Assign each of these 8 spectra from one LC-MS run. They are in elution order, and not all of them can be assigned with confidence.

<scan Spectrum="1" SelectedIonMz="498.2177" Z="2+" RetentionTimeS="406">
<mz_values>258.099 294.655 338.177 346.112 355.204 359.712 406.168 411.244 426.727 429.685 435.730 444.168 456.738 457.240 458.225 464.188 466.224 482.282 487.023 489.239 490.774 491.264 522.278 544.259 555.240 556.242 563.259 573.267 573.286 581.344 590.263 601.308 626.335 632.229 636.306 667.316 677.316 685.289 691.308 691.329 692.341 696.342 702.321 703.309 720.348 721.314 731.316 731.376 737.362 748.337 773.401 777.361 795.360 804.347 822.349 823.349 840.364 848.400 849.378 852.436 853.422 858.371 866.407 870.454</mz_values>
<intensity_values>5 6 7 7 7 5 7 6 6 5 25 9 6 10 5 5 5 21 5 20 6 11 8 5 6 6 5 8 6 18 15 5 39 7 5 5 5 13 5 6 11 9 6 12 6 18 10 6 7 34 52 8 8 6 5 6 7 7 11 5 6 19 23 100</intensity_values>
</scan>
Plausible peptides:
  HHSDLYSH - low
Interpreted peaks:
- 406.17: y3
- 721.31: y6
- 858.37: y7
- 429.69: y7++
- 590.26: b5
- 840.36: b7
- 703.31: y6-H2O
- 822.35: b7-H2O
- 823.35: b7-H2O isotope

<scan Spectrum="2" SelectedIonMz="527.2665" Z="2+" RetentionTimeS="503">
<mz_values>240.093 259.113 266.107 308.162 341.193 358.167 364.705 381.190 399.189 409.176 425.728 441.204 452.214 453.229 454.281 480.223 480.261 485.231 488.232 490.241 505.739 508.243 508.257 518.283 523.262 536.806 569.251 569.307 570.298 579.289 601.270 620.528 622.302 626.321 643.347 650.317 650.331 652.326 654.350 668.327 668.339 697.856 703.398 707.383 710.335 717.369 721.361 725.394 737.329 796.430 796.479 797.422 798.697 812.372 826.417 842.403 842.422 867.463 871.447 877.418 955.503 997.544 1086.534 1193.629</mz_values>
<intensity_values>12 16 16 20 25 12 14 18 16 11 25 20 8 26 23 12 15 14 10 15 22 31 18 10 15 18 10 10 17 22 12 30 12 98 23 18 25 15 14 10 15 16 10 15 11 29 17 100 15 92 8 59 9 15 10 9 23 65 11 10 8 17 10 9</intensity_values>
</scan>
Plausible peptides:
  DAAAVGN[Deamidated]HVAK - high
Modifications: deamidation on N7; Chemical formula: C44H72N14O16; Monoisotopic mass: 1052.5251 Da; Precursor mass error: -6.3 ppm; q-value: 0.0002; Protein: NEDD8-activating enzyme E1 regulatory subunit (NAE1, Q13564); Residues whose order the peaks leave open: D1-A2, V9-K11
Interpreted peaks:
- 454.28: y4
- 569.31: y5
- 626.32: y6
- 725.39: y7
- 796.43: y8
- 867.46: y9
- 485.23: b6
- 737.33: b8
- 425.73: y9-NH3++
- 240.09: b3-H2O

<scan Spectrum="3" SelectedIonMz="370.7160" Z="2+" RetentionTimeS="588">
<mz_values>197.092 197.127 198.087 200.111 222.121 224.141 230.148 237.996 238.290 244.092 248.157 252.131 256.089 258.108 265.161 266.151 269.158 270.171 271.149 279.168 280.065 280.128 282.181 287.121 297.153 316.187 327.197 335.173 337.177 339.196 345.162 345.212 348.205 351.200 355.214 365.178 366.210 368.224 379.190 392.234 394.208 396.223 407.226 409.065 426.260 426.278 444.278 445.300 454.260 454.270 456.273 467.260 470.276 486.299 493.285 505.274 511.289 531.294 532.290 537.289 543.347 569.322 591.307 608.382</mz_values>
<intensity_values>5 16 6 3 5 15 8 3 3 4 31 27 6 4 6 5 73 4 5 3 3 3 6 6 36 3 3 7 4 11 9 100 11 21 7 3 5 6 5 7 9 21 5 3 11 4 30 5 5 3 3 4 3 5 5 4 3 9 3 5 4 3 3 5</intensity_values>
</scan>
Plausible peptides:
  NT[Dehydrated]VVPTK - moderate
Interpreted peaks:
- 248.16: y2
- 345.21: y3
- 444.28: y4
- 543.35: y5
- 198.09: b2
- 297.15: b3
- 396.22: b4
- 493.29: b5
- 230.15: y2-H2O
- 327.20: y3-H2O
- 426.28: y4-H2O
- 608.38: y6-H2O
- 280.13: b3-NH3
- 379.19: b4-NH3
- 269.16: a3
- 197.13: int(VP)
- 282.18: int(T[Dehydrated]VV)

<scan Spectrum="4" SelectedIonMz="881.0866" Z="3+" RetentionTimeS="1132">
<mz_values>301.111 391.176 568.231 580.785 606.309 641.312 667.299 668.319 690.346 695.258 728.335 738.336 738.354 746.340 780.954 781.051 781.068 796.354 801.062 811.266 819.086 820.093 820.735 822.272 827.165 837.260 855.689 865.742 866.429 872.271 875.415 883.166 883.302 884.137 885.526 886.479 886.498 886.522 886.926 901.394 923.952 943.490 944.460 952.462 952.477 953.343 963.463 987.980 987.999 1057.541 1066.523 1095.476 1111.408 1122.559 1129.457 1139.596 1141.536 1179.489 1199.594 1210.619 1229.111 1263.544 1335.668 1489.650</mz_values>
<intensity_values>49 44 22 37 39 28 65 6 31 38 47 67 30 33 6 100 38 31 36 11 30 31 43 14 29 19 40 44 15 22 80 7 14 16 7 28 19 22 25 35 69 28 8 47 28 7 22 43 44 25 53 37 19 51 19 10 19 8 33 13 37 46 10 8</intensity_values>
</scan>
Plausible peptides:
  GEGGPP[Oxidation]GVAGPP[Oxidation]GGSGPAGPP[Oxidation]GP[Oxidation]QGVKGER - very low
Interpreted peaks:
- 886.48: y8
- 943.49: y9
- 1210.62: y12
- 875.42: y19++
- 923.95: y20++
- 952.46: y21++
- 987.98: y22++
- 1122.56: y25++
- 1199.59: y27++
- 301.11: b4
- 568.23: b7
- 667.30: b8
- 738.34: b9
- 1263.54: b16
- 866.43: y19-H2O++

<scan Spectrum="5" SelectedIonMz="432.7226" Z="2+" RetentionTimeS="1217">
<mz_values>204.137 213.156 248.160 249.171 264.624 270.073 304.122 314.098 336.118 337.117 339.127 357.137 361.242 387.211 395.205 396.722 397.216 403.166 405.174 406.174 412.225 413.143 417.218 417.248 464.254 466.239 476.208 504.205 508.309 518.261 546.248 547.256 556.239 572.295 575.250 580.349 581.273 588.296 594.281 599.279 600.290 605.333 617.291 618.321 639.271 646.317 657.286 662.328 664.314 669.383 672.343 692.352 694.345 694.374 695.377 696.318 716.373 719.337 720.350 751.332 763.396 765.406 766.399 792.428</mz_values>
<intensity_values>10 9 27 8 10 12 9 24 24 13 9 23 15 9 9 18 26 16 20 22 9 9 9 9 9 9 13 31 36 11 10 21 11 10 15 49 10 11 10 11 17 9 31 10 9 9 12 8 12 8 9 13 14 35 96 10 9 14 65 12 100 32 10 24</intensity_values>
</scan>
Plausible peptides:
  TASD[Dehydrated]FITK - moderate
  TAS[Dehydrated]DFITK - very low
Localization is not certain.
Protein: Gelsolin (GSN, P06396)
Interpreted peaks under the best match:
- 248.16: y2
- 361.24: y3
- 508.31: y4
- 605.33: y5
- 692.35: y6
- 763.40: y7
- 357.14: b4
- 504.21: b5
- 617.29: b6
- 588.30: y5-NH3
- 339.13: b4-H2O
- 599.28: b6-H2O
- 476.21: a5

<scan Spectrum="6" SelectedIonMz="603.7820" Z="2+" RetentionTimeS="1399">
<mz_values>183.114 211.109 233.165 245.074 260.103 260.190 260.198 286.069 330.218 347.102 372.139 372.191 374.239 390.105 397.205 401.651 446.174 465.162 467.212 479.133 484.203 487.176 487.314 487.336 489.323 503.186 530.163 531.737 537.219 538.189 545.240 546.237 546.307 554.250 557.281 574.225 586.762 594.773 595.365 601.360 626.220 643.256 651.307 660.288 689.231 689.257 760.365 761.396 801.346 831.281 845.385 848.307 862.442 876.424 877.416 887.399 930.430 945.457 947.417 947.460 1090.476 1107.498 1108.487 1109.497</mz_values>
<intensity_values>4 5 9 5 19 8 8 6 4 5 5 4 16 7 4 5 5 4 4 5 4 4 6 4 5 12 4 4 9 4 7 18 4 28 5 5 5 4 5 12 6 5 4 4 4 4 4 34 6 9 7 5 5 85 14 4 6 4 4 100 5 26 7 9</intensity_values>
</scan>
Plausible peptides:
  VC[Carbamidomethyl]ADC[Carbamidomethyl]NLNLK - very high
Modifications: carbamidomethylation on C2 and carbamidomethylation on C5; Chemical formula: C48H83N15O17S2; Monoisotopic mass: 1205.5533 Da; Precursor mass error: -3.2 ppm; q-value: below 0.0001; Protein: PDZ and LIM domain protein 3 (PDLIM3, Q53GG5); Specificity: one end was not made by the enzyme; Residues whose order the peaks leave open: L9-K10
Interpreted peaks:
- 260.20: y2
- 374.24: y3
- 487.31: y4
- 601.36: y5
- 761.40: y6
- 876.42: y7
- 947.46: y8
- 1107.50: y9
- 554.25: y9++
- 260.10: b2
- 446.17: b4
- 930.43: y8-NH3
- 1090.48: y9-NH3
- 545.24: y9-H2O++
- 594.77: parent-H2O++
- 347.10: int(C[Carbamidomethyl]AD)
- 390.11: int(DC[Carbamidomethyl]N)

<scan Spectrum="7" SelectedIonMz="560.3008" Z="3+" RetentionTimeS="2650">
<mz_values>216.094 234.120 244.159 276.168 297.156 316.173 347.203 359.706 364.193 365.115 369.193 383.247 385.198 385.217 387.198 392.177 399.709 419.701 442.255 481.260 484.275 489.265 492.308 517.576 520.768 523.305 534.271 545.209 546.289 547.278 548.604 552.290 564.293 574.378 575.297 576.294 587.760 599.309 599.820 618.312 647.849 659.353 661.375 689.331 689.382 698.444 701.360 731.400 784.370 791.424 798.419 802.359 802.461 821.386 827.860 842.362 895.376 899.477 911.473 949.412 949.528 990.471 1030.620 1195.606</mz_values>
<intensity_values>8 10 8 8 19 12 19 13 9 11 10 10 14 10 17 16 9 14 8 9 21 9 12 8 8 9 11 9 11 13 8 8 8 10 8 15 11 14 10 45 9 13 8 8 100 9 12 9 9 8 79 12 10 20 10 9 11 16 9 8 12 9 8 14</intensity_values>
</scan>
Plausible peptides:
  PSTVVPAQTPWDKPR - moderate
Interpreted peaks:
- 701.36: y5
- 798.42: y6
- 399.71: y6++
- 899.48: y7
- 1195.61: y10
- 647.85: y11++
- 791.42: y14++
- 385.20: b4
- 484.28: b5
- 383.25: y3-NH3

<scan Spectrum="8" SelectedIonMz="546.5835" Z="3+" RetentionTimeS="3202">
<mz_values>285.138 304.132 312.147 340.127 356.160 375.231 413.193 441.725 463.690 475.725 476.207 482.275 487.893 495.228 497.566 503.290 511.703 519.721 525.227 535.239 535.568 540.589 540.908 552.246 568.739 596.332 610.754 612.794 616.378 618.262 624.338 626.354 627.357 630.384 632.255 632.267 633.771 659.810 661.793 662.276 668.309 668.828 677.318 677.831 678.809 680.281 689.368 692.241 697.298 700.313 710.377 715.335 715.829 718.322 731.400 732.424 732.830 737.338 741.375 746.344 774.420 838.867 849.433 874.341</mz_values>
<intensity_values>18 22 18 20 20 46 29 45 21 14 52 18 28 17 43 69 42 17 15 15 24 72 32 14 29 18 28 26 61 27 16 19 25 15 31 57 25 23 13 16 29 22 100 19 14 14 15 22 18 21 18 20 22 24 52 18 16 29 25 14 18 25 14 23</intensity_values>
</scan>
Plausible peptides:
  FHQLDIDDLQSIR, carrying a calcium ion in place of two protons (+37.947 Da) at an undetermined site - high
Interpreted peaks:
- 375.23: y3
- 503.29: y4
- 616.38: y5
- 731.40: y6
- 677.32: y11++
- 497.57: y12+++
- 285.14: b2
- 413.19: b3
- 340.13: b5++
- 511.70: b8++
- 632.27: b10++
- 668.31: y11-H2O++
- 737.34: y12-NH3++
- 540.59: parent-H2O+++
- 540.91: parent-NH3+++

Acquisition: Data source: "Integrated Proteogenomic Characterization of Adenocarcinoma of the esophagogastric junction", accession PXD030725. organism=Homo sapiens. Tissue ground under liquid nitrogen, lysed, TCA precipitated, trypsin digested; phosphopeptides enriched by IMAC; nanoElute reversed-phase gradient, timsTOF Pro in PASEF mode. The sample: material: esophagogastric junction tissue. Protease: trypsin.